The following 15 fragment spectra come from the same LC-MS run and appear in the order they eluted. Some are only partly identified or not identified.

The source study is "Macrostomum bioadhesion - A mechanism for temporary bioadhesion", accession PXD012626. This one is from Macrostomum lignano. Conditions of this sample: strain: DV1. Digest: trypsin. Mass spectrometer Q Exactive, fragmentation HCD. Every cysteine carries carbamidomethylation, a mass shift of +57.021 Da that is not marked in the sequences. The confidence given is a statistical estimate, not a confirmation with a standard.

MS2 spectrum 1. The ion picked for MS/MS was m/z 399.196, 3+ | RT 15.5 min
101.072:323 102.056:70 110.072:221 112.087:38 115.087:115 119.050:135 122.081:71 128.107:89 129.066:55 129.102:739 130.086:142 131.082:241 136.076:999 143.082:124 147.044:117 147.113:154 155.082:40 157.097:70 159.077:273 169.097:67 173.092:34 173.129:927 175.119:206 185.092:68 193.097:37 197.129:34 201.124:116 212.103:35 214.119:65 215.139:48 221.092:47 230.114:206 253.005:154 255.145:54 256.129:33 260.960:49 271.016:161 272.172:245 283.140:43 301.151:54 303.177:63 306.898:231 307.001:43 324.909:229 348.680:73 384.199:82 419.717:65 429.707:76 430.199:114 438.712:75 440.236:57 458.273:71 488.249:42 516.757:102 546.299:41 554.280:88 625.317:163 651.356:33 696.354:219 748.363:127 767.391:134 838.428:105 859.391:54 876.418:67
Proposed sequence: YGVQSDRQDK
Confidence: 0.98
Runners-up: none
Calculated monoisotopic mass: 1194.5629 Da; Precursor neutral mass: 1194.566 Da; Residues the ladder does not order: S5-D6, R7-D9
Fragment annotation:
101.072,imm(Q)
112.087,imm(R-NH3)
129.102,y1-H2O
130.086,y1-NH3
136.076,imm(Y)
147.113,y1
193.097,a2
221.092,b2
429.707,y7-H2O²⁺
430.199,y7-NH3²⁺
438.712,y7²⁺
488.249,y8²⁺
516.757,y9²⁺
546.299,y4
748.363,y6
859.391,y7-NH3
876.418,y7

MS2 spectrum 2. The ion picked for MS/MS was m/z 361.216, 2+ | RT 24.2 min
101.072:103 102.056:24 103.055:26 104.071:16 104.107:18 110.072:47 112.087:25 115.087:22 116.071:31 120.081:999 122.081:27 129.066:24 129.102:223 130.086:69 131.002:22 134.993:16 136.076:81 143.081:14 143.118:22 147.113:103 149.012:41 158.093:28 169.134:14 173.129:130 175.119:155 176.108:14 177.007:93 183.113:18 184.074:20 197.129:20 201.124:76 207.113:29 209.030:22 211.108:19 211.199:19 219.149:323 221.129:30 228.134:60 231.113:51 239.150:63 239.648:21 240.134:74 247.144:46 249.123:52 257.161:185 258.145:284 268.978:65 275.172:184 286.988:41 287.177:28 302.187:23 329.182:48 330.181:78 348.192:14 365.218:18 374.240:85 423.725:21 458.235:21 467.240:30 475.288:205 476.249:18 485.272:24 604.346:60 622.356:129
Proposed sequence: none found
Precursor neutral mass: 720.417 Da

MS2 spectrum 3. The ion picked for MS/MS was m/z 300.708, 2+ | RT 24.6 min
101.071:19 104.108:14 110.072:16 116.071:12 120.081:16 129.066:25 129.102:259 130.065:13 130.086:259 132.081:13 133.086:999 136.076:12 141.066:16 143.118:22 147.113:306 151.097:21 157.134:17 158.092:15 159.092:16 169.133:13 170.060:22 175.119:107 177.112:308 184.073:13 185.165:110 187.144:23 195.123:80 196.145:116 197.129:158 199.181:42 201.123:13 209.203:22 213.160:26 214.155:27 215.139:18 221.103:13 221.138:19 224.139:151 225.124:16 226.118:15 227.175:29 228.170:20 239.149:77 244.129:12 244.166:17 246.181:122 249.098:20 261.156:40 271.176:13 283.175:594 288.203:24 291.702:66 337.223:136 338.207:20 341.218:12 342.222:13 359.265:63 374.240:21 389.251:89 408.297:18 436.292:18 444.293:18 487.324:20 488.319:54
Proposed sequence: unidentified
Precursor neutral mass: 599.401 Da

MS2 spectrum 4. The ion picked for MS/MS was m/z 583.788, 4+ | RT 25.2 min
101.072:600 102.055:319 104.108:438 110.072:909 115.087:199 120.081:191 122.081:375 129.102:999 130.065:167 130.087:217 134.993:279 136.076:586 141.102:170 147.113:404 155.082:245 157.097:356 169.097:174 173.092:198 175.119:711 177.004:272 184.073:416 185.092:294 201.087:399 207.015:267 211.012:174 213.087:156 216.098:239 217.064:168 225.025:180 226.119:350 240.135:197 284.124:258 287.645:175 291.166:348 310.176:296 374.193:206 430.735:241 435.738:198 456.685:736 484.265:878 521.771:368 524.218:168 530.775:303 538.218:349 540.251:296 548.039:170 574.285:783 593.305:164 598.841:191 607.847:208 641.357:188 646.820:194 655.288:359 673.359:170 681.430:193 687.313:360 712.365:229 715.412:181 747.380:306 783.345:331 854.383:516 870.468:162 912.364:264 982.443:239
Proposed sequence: NSEHYDSDGIENKKQEVLAR
Confidence: 0.45
Runners-up: something unlisted (confidence 0.55)
Precursor neutral mass: 2331.123 Da
Fragment annotation:
101.072,imm(Q)
102.055,imm(E)
110.072,imm(H)
136.076,imm(Y)
175.119,y1
184.073,b2-H2O
598.841,y10-H2O²⁺
607.847,y10²⁺
715.412,y6

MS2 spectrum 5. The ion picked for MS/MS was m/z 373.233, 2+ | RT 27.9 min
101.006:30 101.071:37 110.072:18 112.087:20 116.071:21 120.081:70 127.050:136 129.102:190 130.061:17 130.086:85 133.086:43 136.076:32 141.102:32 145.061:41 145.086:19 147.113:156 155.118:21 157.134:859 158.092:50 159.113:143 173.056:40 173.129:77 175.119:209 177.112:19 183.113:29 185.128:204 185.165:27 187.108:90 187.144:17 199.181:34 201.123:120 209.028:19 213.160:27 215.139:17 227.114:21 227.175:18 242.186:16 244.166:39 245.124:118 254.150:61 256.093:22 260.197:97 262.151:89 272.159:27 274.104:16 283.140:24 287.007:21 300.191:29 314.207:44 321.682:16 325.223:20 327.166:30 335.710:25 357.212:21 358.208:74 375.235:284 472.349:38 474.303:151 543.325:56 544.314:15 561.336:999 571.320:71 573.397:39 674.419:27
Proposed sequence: ALSVISR
Confidence: 0.95
Runners-up: none
Calculated monoisotopic mass: 744.4494 Da; Precursor neutral mass: 744.451 Da; Residues the ladder does not order: none
Fragment annotation:
112.087,imm(R-NH3)
157.134,a2
158.092,y1-NH3
159.113,internal SV-CO
173.129,internal LS-CO
175.119,y1
183.113,internal LS-H2O
185.128,b2
185.165,internal VI-CO
187.108,internal SV
201.123,internal LS
213.160,internal VI
244.166,a3
245.124,y2-NH3
254.150,b3-H2O
262.151,y2
272.159,b3
300.191,internal LSV
358.208,y3-NH3
375.235,y3
474.303,y4
543.325,y5-H2O
544.314,y5-NH3
561.336,y5
674.419,y6

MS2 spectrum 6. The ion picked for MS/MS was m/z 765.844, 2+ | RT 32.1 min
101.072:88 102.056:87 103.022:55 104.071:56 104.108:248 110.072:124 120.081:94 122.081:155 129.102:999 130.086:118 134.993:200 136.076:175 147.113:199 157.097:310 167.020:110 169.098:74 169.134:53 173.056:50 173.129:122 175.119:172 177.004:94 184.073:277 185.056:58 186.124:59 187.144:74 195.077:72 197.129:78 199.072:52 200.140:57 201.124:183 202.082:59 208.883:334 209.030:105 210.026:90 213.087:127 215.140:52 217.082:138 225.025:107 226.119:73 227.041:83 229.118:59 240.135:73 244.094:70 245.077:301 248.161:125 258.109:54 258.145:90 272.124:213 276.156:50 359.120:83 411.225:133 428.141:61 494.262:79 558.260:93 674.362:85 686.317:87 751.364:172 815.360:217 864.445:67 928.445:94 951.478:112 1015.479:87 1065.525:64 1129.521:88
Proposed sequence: none found
Precursor neutral mass: 1529.673 Da
Part of the spectrum fits: GVDENSIEQM[Oxidation]YTK (2+, m/z 765.35): y1 147.113, b2 157.097, y2 248.161, b3 272.124, y3 411.225, y4 558.260, y5 686.317, y6 815.360, y7 928.445, y8 1015.479, y9 1129.521

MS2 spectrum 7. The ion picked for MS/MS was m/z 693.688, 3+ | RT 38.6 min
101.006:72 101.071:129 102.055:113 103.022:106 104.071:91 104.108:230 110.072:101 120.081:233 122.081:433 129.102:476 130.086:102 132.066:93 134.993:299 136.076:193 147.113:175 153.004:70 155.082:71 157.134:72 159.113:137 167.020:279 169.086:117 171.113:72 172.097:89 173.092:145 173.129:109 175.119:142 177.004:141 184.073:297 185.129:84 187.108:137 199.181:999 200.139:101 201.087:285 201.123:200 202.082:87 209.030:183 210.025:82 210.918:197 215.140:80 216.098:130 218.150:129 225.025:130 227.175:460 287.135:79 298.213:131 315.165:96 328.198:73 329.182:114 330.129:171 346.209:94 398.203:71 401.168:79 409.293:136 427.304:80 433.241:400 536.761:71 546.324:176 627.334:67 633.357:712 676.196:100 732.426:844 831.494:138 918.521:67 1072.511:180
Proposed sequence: not identified
Precursor neutral mass: 2078.042 Da

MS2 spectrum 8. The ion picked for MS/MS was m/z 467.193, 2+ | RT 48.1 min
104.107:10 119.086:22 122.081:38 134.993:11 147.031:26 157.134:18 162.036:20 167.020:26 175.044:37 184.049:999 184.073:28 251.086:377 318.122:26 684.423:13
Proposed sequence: no peptide assigned
Precursor neutral mass: 932.371 Da

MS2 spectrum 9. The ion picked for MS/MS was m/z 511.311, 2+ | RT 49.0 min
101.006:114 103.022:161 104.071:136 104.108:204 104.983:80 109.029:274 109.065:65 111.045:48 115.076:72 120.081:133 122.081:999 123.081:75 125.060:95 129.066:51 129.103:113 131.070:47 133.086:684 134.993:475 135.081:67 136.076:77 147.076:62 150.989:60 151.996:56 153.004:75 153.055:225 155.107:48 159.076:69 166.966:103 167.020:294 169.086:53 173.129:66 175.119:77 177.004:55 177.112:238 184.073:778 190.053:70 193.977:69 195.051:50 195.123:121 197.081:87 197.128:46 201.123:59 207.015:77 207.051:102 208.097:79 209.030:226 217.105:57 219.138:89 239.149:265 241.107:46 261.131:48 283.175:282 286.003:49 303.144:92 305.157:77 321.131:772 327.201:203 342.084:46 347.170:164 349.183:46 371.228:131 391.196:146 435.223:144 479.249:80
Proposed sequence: no confident match
Precursor neutral mass: 1020.607 Da

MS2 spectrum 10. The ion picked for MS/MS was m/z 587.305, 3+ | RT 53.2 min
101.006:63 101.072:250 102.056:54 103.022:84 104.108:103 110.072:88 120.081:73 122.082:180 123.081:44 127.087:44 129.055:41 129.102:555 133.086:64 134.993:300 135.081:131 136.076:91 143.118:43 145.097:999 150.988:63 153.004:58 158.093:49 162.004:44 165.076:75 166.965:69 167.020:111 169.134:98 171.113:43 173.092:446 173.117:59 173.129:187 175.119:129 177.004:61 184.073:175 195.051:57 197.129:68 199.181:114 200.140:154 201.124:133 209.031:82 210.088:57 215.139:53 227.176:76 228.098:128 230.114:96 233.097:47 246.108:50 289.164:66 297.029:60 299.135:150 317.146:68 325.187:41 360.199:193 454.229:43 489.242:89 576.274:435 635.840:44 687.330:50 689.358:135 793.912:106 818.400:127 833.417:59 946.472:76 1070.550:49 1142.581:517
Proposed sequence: no peptide assigned
Precursor neutral mass: 1758.893 Da
Part of the spectrum fits: TAGSTAKPVQEISEAGGR (3+, m/z 586.97): b2 173.092, y1 175.119, b3 230.114, y3 289.164, b4 317.146, y4 360.199, y5 489.242, y6 576.274, y7 689.358, y8 818.400, b11 1070.550, y11 1142.581

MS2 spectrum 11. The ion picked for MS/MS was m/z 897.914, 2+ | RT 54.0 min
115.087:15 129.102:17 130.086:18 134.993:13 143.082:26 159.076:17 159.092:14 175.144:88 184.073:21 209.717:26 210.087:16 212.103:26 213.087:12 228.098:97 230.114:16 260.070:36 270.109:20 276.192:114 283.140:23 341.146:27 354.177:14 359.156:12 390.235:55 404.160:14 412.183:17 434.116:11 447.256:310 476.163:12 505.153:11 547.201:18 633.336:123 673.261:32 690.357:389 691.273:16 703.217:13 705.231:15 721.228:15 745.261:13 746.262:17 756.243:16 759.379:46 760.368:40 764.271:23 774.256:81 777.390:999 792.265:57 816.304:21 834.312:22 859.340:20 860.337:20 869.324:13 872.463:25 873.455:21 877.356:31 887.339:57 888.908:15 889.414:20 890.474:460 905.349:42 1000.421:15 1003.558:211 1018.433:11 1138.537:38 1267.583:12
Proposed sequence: unassigned
Precursor neutral mass: 1793.813 Da

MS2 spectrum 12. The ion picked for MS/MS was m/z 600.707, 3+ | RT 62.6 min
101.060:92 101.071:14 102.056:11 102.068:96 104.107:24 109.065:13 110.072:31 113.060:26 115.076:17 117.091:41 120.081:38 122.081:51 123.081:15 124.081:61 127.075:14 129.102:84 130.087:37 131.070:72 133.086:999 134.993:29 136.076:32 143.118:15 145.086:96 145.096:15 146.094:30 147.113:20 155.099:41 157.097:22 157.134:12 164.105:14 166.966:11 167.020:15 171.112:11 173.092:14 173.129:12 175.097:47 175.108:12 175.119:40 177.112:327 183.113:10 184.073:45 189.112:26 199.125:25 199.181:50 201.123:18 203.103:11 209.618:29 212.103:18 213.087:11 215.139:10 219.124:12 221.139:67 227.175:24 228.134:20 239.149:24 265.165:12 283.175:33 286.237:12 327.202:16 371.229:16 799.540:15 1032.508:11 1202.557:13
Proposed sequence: not identified
Precursor neutral mass: 1799.099 Da

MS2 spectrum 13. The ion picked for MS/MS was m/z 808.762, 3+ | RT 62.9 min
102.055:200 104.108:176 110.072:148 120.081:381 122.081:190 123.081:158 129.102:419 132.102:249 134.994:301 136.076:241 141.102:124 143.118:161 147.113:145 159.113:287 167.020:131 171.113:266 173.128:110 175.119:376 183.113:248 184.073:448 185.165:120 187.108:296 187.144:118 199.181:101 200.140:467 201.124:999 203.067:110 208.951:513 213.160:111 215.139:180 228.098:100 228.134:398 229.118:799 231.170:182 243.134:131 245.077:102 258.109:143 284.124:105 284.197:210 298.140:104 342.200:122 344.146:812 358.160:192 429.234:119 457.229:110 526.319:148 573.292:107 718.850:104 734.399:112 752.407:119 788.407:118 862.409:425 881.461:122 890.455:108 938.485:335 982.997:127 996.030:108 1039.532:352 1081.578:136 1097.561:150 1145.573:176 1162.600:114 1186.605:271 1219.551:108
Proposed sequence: none found
Precursor neutral mass: 2423.264 Da
Part of the spectrum fits: SSAGEFTGFNFQGLR (2+, m/z 809.39): y1 175.119, y6 734.399, y7 881.461, y8 938.485, y9 1039.532, y10 1186.605

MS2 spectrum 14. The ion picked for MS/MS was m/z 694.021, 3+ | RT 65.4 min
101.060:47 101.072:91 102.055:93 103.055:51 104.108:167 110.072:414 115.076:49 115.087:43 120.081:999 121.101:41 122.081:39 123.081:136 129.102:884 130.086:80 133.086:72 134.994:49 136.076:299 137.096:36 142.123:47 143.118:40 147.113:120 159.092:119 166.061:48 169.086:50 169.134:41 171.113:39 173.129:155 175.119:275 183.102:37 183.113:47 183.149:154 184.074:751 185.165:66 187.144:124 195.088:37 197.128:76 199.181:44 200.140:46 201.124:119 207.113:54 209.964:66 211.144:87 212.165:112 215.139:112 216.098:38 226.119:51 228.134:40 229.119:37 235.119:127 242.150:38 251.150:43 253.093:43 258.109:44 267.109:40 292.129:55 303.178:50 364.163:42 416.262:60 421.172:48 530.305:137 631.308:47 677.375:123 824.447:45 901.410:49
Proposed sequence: unidentified
Precursor neutral mass: 2079.041 Da

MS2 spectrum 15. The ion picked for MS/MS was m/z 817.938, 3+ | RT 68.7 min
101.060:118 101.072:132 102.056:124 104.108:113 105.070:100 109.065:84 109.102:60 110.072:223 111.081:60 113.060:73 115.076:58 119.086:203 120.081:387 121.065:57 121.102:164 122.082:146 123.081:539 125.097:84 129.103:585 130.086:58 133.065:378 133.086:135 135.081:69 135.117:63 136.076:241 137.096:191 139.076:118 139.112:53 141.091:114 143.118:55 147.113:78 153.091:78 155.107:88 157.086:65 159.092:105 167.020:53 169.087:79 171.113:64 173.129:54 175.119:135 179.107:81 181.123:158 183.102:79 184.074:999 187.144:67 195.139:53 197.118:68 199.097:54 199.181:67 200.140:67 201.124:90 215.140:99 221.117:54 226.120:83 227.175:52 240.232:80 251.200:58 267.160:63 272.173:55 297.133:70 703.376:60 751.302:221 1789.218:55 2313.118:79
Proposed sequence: no confident match
Precursor neutral mass: 2450.792 Da